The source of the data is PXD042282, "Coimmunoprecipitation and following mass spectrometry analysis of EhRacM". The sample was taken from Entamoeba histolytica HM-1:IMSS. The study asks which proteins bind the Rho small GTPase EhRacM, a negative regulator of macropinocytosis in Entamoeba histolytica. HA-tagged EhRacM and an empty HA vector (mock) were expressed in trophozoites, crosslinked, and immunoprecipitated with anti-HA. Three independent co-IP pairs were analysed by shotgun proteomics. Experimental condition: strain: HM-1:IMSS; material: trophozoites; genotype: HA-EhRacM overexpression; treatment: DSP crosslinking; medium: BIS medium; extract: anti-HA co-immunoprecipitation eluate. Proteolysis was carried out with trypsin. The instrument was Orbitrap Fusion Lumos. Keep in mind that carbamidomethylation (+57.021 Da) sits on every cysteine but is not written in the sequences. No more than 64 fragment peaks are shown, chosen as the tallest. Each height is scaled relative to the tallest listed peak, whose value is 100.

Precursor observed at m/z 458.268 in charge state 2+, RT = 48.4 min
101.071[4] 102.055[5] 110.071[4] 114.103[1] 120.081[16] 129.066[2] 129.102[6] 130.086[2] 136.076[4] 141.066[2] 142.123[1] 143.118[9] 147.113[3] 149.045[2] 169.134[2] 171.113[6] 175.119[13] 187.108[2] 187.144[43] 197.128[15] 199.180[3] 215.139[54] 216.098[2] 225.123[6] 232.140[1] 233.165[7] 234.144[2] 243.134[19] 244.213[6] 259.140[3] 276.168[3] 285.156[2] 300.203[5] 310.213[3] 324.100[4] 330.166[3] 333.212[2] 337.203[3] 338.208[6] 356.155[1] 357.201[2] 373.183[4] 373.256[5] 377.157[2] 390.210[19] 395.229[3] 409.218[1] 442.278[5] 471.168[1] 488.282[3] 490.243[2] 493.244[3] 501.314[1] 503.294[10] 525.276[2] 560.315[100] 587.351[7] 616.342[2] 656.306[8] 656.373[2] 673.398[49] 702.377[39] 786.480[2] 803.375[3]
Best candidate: ELIGINTR, firm
Monoisotopic mass: 914.5185 Da
Explained peaks: 102.055 (a(1)); 143.118 (internal IG-CO); 171.113 (internal IG); 175.119 (y(1)); 215.139 (a(2)); 216.098 (internal NT); 225.123 (b(2)-H2O); 243.134 (b(2)); 259.140 (y(2)-NH3); 276.168 (y(2)); 285.156 (internal GIN); 337.203 (y(6)²⁺); 338.208 (b(3)-H2O); 373.183 (y(3)-NH3); 390.210 (y(3)); 395.229 (b(4)-H2O); 503.294 (y(4)); 560.315 (y(5)); 656.373 (y(6)-NH3); 673.398 (y(6)); 786.480 (y(7))